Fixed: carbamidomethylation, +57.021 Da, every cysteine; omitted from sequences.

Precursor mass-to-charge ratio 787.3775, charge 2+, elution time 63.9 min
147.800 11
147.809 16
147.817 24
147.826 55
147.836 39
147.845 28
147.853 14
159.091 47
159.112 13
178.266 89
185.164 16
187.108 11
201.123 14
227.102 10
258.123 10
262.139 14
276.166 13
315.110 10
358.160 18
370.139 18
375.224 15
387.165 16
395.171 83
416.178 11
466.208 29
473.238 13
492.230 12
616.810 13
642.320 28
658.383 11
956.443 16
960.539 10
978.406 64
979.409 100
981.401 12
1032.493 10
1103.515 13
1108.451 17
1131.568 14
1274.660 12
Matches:
#1 DLELFGEQPPGDTR (prob. 0.90)
Modified residues: none | Elemental formula: C68H104N18O25 | Matched intensity: 11% | Bonds covered: 5 of 13 | From protein: STE20-related kinase adapter protein alpha (STRADA, A0A2I3LD26) | Position in protein: 26-39 | Order not fixed by the main ion series: D1-E3, G6-Q8, P9-D12, T13-R14
Marked peaks: 201.123 is a2; 276.166 is y2; 358.160 is b3; 642.320 is y6; 956.443 is y9; 1103.515 is y10

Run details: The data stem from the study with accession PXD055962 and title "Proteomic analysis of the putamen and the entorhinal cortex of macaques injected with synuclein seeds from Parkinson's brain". The sample: organism: Papio (baboon). Digestion: trypsin. Data were collected with HCD fragmentation on Orbitrap Fusion Lumos.